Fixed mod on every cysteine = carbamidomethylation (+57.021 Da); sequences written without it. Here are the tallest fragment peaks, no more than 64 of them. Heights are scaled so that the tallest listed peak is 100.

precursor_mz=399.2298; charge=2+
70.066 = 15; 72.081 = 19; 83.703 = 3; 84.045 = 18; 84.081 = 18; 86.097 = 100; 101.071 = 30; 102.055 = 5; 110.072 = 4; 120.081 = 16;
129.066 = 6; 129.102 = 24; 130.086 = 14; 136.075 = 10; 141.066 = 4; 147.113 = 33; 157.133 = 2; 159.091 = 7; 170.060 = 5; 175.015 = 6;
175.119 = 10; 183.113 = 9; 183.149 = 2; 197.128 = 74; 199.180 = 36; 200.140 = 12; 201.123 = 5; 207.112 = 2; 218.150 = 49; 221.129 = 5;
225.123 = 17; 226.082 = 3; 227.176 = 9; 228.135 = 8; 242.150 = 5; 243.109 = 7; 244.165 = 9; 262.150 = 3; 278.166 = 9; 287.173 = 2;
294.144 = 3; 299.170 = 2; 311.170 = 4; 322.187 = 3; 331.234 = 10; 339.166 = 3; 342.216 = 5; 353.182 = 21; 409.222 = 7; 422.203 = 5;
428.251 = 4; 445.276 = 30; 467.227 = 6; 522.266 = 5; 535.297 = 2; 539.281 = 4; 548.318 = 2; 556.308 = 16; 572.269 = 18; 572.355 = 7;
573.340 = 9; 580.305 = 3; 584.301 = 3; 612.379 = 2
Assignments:
- 147.11: y1
- 218.15: y2
- 331.23: y3
- 445.28: y4
- 573.34: y5
- 287.17: y5++
- 225.12: b2
- 353.18: b3
- 467.23: b4
- 580.31: b5
- 129.10: y1-H2O
- 130.09: y1-NH3
- 200.14: y2-H2O
- 201.12: y2-NH3
- 428.25: y4-NH3
- 556.31: y5-NH3
- 207.11: b2-H2O
- 84.05: a1
- 197.13: a2
- 228.14: int NI
- 242.15: int LQ
- 243.11: int QN
- 299.17: int NIA
- 84.08: imm. K-NH3
- 86.10: imm. L/I
- 101.07: imm. Q
Leading candidate: [Gln->pyro-Glu]-QLQNIAK
Match confidence: confident, 99%
Lower-ranked matches: n/a
PTMs: cyclisation to pyroglutamate on the N-terminus | Formula: C35H60N10O11 | Calculated mass: 796.4443 Da | Precursor mass error: +0.9 ppm | Precursor neutral mass: 796.445 Da | Order taken from the database: Q1-L2

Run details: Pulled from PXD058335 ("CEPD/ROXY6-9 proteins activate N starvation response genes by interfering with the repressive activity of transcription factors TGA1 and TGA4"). In terms of species, the sample is from Arabidopsis thaliana. Sample conditions: strain: Col-0; material: root; treatment: biotin 150 µM, 1 h; extract: streptavidin pull-down of biotinylated proteins. Proteolysis was carried out with trypsin. The instrument was Q Exactive HF. The software merged each recognised isotope cluster into one peak at charge 1.